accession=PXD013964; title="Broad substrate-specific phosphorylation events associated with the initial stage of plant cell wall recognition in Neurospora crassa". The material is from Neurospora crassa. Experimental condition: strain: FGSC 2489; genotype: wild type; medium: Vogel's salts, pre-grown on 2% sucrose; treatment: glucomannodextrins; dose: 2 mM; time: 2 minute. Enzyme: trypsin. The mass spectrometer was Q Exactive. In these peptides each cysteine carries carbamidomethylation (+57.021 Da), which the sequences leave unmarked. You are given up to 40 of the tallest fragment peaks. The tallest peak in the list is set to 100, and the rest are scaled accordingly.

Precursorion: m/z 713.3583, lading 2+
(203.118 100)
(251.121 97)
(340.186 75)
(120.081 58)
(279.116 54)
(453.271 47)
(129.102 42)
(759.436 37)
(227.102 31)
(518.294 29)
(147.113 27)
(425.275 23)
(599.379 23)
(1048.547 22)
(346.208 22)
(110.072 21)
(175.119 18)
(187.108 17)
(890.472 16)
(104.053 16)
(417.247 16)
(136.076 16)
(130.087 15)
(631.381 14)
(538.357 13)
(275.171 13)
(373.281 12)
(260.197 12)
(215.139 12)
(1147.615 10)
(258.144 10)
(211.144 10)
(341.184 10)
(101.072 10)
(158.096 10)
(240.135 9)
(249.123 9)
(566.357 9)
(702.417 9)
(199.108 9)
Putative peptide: FMVGTMGAITAAGAK
P(correct): 0.99
Monoisotopic mass: 1424.7156 Da | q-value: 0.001 | Organism: Neurospora crassa | Observed mass: 1424.702 Da | Order taken from the database: F1-M2, G4-T5, G13-A14
Assignments: imm M = 104.053; imm F = 120.081; y1-H2O = 129.102; y1-NH3 = 130.087; y1 = 147.113; internal IT = 215.139; a2 = 251.121; y3-NH3 = 258.144; y3 = 275.171; b2 = 279.116; y4 = 346.208; y5 = 417.247; y6 = 518.294; y7 = 631.381; y8 = 702.417; y9 = 759.436; y10 = 890.472; y12 = 1048.547; y13 = 1147.615